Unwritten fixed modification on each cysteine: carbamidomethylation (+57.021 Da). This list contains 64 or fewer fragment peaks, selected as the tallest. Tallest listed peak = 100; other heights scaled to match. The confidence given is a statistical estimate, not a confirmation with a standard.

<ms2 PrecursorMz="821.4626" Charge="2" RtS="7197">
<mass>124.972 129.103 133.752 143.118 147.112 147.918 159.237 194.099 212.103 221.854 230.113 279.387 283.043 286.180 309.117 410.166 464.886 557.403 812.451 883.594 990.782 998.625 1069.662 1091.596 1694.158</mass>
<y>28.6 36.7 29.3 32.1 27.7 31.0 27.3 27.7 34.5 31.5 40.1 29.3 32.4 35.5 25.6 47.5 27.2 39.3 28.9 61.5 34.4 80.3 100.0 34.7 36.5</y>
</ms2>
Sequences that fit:
* QTNTQADGVGIIALLK	very likely
Modifications: none | Chemical formula: C71H124N20O24 | Protein match: ADP-sugar pyrophosphatase (NUDT5, A0A671XDM8) | Measured neutral mass: 1640.911 Da
Fragment matches:
- y1-H2O, 129.103
- y1, 147.112
- b2-H2O, 212.103
- b2, 230.113
- y5, 557.403
- prec-H2O 2+, 812.451
- y9, 883.594
- y10, 998.625
- y11, 1069.662

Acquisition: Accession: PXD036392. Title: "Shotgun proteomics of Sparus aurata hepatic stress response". Species of origin: Sparus aurata. Sample details: material: liver; trial: overcrowding; time: 54 days. The proteins had been digested by trypsin. The peptides were measured on Q Exactive.